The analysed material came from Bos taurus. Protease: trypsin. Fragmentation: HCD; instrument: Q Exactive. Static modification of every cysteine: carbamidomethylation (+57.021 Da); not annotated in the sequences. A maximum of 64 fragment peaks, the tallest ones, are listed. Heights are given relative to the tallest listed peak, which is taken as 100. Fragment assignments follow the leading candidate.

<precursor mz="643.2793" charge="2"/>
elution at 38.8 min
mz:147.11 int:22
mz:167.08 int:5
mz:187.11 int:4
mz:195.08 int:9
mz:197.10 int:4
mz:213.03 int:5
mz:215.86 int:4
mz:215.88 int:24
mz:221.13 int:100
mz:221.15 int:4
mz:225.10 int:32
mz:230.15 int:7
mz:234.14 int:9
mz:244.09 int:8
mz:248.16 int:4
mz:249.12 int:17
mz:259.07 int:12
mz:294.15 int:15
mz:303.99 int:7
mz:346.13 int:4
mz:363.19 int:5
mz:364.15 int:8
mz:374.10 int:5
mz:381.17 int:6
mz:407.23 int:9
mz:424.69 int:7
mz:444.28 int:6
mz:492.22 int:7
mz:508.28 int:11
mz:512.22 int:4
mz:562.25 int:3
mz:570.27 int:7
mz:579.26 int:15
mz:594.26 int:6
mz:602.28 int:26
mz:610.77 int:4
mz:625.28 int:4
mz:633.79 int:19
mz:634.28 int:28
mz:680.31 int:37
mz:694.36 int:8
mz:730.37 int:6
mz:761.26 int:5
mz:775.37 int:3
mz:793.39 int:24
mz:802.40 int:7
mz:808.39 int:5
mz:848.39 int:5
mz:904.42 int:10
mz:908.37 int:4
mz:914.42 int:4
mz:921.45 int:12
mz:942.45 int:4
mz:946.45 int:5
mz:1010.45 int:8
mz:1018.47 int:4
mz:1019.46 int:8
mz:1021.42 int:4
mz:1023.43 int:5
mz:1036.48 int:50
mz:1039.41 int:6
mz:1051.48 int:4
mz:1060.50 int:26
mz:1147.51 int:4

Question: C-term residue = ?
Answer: That is lysine (K).

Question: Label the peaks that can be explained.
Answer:
y1 +K 147.11
y2 +M(ox) 294.15
y3 +L 407.23
y4 +T 508.28
y5 +W 694.36
y6 +N 808.39
y8 +DS 1010.45
y9++ +M(ox) 579.26
y2-CH4SO 230.15
y4-CH4SO 444.28
b2-NH3 259.07
b3-NH3 374.10
b6-NH3 761.26
precursor-H2O++ 634.28

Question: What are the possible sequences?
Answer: QM(ox)DSNWTLM(ox)K (confidence 0.99)
Probable second peptide in the scan: TFDQLTSEESK/2 at m/z 642.80, with y2 234.14, b2 249.12, y3 363.19, b3 364.15, y6 680.31, y7 793.39, y8 921.45, y9 1036.48